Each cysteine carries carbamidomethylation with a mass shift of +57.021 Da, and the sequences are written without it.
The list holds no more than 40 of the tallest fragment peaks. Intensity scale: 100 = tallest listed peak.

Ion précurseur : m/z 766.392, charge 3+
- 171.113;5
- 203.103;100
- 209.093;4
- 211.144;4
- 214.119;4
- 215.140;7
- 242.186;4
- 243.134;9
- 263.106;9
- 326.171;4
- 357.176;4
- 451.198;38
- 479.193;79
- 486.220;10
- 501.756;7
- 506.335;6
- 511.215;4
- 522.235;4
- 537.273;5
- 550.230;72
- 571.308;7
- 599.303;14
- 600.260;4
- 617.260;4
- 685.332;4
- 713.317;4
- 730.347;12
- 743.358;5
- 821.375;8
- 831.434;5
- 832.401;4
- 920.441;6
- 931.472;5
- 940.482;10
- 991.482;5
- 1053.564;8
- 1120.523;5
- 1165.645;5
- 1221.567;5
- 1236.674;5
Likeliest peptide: LEENIMPLLVTLEGENVAEPS [fairly high]
PTMs: none; Molecular formula: C100H165N23O36S; Calculated monoisotopic mass: 2296.1508 Da; Share of listed intensity explained: 37%; Bonds covered: 7 of 20; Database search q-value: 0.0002; Stretches of unproven order: L1-E2, E3-N4, P7-L8, V10-E19, P20-S21
Assigned peaks:
203.103,y2
215.140,a2
243.134,b2
357.176,internal ENI
486.220,b4
571.308,a5
599.303,b5
713.317,b6-NH3
730.347,b6
940.482,b8
1053.564,b9

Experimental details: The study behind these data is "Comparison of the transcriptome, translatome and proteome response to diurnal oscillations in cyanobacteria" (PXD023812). The sample material stems from Synechocystis sp. PCC 6803 substr. GT-I. The sample: strain: PCC 6803 substrain GT-I; material: cells; medium: BG-11; setting: turbidostat photobioreactor, artificial day-night light regime, 7% CO2. The protein sample was treated with trypsin for digestion. The measurements used Q Exactive HF as the mass spectrometer and HCD for fragmentation.